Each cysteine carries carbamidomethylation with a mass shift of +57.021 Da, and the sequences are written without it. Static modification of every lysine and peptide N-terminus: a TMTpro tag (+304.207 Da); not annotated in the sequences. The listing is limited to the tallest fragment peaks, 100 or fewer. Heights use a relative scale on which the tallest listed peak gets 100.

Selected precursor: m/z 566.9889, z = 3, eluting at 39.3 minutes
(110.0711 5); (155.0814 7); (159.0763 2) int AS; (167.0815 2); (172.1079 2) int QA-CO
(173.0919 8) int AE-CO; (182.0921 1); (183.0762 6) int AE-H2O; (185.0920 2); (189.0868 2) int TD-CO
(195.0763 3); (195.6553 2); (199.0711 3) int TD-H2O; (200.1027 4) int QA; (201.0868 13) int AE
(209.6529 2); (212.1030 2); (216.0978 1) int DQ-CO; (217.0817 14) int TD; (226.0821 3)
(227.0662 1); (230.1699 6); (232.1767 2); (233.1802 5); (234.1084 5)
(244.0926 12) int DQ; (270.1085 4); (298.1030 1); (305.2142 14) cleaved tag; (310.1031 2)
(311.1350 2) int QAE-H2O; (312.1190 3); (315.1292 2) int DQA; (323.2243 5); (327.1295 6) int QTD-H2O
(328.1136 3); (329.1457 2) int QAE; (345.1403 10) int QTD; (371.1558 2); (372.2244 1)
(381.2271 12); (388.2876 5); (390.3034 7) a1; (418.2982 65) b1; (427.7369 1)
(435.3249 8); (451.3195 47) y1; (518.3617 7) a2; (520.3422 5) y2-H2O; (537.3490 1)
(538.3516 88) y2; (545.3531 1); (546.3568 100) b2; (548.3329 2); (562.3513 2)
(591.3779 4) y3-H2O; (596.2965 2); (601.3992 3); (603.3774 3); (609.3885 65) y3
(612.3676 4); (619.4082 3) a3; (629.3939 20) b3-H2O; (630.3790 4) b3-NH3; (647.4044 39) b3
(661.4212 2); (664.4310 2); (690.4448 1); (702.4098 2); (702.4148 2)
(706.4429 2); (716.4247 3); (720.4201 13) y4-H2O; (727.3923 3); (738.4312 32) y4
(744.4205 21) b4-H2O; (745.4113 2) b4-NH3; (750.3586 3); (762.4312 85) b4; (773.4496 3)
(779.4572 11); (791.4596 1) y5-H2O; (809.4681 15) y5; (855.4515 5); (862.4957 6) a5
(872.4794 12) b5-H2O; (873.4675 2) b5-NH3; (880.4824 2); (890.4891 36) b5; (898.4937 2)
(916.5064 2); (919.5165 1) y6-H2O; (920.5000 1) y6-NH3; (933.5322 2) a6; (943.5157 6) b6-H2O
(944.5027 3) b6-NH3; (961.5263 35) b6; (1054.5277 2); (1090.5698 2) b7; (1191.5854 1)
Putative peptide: LQTDQAEASK
P(correct): 0.99
Share of listed intensity explained: 84% | Cleavages seen: 9 of 9 | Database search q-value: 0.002 | Source protein: Calcium-dependent secretion activator 1 (Cadps, Q62717) | Location: 429-438 | Taxon: Rattus norvegicus | Order not fixed by the main ion series: none

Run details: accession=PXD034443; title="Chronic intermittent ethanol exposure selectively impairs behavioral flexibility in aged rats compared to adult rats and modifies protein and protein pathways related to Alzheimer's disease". The sample comes from Rattus norvegicus. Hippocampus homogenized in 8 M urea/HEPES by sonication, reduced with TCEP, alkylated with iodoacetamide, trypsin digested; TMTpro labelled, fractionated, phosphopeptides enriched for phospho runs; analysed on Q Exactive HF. The sample: material: hippocampus; time: aged (70 weeks old at start); tmt mix: ethanol gavage and water gavage rats; fraction: 22. Protease: trypsin. The instrument used was Q Exactive HF.